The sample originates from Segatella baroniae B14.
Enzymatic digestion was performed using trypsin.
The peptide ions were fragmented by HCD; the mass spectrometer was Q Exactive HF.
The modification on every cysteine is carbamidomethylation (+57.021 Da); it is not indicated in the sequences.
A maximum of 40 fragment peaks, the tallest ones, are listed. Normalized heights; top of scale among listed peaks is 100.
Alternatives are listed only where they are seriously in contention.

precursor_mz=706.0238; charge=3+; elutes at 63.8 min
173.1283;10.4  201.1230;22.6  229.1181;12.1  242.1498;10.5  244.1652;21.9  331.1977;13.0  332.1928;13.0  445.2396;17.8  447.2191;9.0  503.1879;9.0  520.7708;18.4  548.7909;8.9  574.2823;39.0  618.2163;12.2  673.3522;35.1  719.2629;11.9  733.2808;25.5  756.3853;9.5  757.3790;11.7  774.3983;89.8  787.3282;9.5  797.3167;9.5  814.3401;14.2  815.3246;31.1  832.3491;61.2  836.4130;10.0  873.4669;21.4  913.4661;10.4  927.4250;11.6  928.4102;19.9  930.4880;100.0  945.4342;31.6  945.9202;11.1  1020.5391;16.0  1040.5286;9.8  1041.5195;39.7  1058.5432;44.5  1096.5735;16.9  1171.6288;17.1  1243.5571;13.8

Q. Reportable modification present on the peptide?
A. No reportable modification.

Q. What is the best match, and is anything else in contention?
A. LTDCENVLIQGVTVENSPK
Match probability: 0.98

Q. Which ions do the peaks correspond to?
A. 173.1283 internal VT-CO | 201.1230 internal VT | 229.1181 internal VE | 242.1498 internal IQ | 244.1652 y2 | 331.1977 y3 | 445.2396 y4 | 503.1879 internal CENV | 520.7708 y10-H2O^2 | 574.2823 y5 | 673.3522 y6 | 733.2808 b6 | 756.3853 y7-H2O | 757.3790 y7-NH3 | 774.3983 y7 | 814.3401 b7-H2O | 815.3246 b7-NH3 | 832.3491 b7 | 873.4669 y8 | 913.4661 y9-NH3 | 927.4250 b8-H2O | 928.4102 b8-NH3 | 930.4880 y9 | 945.4342 b8 | 1041.5195 y10-NH3 | 1058.5432 y10 | 1171.6288 y11

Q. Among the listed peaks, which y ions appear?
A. y2, y3, y4, y5, y6, y7, y8, y9, y10 and y11.

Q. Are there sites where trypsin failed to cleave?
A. No missed cleavages.

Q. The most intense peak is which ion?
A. The peak at m/z 930.4880 belongs to y9, i.e. the last 9 residues (GVTVENSPK), charge 1+.

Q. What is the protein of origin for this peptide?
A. Exo-poly-alpha-D-galacturonosidase (PBR_0309, D8E084), residues 215 to 233.